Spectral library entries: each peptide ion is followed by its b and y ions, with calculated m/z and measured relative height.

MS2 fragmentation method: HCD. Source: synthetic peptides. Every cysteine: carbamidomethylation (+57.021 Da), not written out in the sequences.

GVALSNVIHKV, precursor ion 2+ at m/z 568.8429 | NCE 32
```
	<118.086, 10> [y1]
	<157.097, 709> [b2]
	<228.134, 949> [b3]
	<246.181, 320> [y2]
	<341.218, 60> [b4]
	<383.240, 629> [y3]
	<398.737, 90> [y7^2]
	<428.250, 40> [b5]
	<455.279, 150> [y8^2]
	<490.798, 270> [y9^2]
	<496.324, 240> [y4]
	<595.393, 100> [y5]
	<641.362, 40> [b7]
	<709.436, 210> [y6]
	<754.446, 20> [b8]
	<796.468, 999> [y7]
	<891.505, 60> [b9]
	<909.552, 370> [y8]
	<980.589, 539> [y9]
```

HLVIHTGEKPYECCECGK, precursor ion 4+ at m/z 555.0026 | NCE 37
```
	<147.113, 170> [y1]
	<204.134, 300> [y2]
	<251.150, 999> [b2]
	<300.684, 390> [b5^2]
	<350.219, 879> [b3]
	<364.165, 529> [y3]
	<371.545, 30> [b10^3]
	<379.719, 30> [b7^2]
	<407.138, 30> [y6^2]
	<444.240, 170> [b8^2]
	<463.303, 869> [b4]
	<493.208, 220> [y4]
	<508.288, 120> [b9^2]
	<522.257, 40> [b13^3]
	<585.569, 130> [y14^3]
	<600.362, 100> [b5]
	<601.717, 170> [y9^2]
	<653.238, 350> [y5]
	<665.765, 120> [y10^2]
	<701.409, 20> [b6]
	<702.867, 20> [b12^2]
	<758.797, 80> [y12^2]
	<782.882, 40> [b13^2]
	<809.321, 180> [y13^2]
	<813.269, 579> [y6]
	<877.850, 30> [y14^2]
	<887.473, 80> [b8]
	<942.311, 350> [y7]
	<1105.375, 170> [y8]
	<1202.427, 559> [y9]
```

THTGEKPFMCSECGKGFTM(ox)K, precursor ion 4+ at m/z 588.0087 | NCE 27
```
	<239.114, 571> [b2]
	<340.162, 95> [b3]
	<472.720, 95> [y8^2]
	<565.905, 143> [y14^3]
	<584.250, 285> [b15^3]
	<599.286, 95> [y5]
	<654.321, 48> [b6]
	<660.773, 95> [y11^2]
	<670.624, 190> [y17^3]
	<704.307, 999> [y18^3]
	<726.293, 95> [y12^2]
	<848.354, 143> [y14^2]
```

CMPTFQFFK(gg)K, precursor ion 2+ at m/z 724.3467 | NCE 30
```
	<147.113, 90> [y1]
	<292.078, 230> [b2]
	<389.251, 110> [y2]
	<536.319, 100> [y3]
	<578.811, 669> [y8^2]
	<683.388, 120> [y4]
	<811.446, 70> [y5]
	<958.515, 230> [y6]
	<1059.562, 120> [y7]
	<1156.615, 999> [y8]
```

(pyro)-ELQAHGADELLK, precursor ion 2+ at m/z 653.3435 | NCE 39
```
	<147.113, 909> [y1]
	<225.123, 170> [b2]
	<260.197, 519> [y2]
	<353.182, 679> [b3]
	<373.281, 90> [y3]
	<424.219, 90> [b4]
	<441.738, 110> [y8^2]
	<477.256, 10> [y9^2]
	<502.324, 60> [y4]
	<561.278, 519> [b5]
	<617.350, 20> [y5]
	<618.299, 340> [b6]
	<688.388, 30> [y6]
	<689.337, 230> [b7]
	<745.409, 170> [y7]
	<804.363, 709> [b8]
	<882.468, 90> [y8]
	<933.406, 999> [b9]
	<953.505, 40> [y9]
	<1046.490, 280> [b10]
	<1159.574, 20> [b11]
```

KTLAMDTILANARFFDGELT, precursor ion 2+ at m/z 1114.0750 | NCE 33
```
	<230.150, 353> [b2]
	<233.150, 153> [y2]
	<343.234, 317> [b3]
	<414.271, 611> [b4]
	<545.312, 435> [b5]
	<660.339, 611> [b6]
	<700.390, 153> [b13^2]
	<761.386, 353> [b7]
	<847.458, 200> [b15^2]
	<874.470, 505> [b8]
	<904.972, 776> [b16^2]
	<984.479, 259> [y8]
	<987.554, 294> [b9]
	<998.004, 635> [b18^2]
	<1054.546, 235> [b19^2]
	<1055.516, 306> [y9]
	<1169.559, 458> [y10]
	<1240.596, 893> [y11]
	<1353.680, 999> [y12]
	<1466.764, 270> [y13]
	<1567.812, 176> [y14]
```

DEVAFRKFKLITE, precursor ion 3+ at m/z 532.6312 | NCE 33
```
	<148.060, 280> [y1]
	<245.077, 929> [b2]
	<249.108, 430> [y2]
	<344.145, 90> [b3]
	<362.192, 40> [y3]
	<415.182, 20> [b4]
	<439.771, 20> [y7^2]
	<475.276, 20> [y4]
	<517.821, 60> [y8^2]
	<561.309, 30> [b9^2]
	<591.356, 160> [y9^2]
	<603.371, 200> [y5]
	<626.874, 899> [y10^2]
	<674.393, 80> [b11^2]
	<676.408, 999> [y11^2]
	<724.917, 60> [b12^2]
	<740.930, 50> [y12^2]
	<750.440, 20> [y6]
	<878.535, 30> [y7]
```

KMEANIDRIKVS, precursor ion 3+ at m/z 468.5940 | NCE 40
```
	<106.050, 999> [y1]
	<205.118, 646> [y2]
	<260.143, 294> [b2]
	<333.213, 235> [y3]
	<389.185, 235> [b3]
	<460.222, 235> [b4]
	<472.780, 59> [y8^2]
	<479.742, 294> [b8^2]
	<508.298, 118> [y9^2]
	<536.284, 118> [b9^2]
	<572.820, 118> [y10^2]
	<574.265, 118> [b5]
	<600.332, 235> [b10^2]
	<602.398, 529> [y5]
	<638.340, 118> [y11^2]
	<717.425, 823> [y6]
	<802.376, 118> [b7]
	<944.552, 529> [y8]
	<958.477, 59> [b8]
	<1015.589, 881> [y9]
	<1071.562, 940> [b9]
	<1144.632, 235> [y10]
```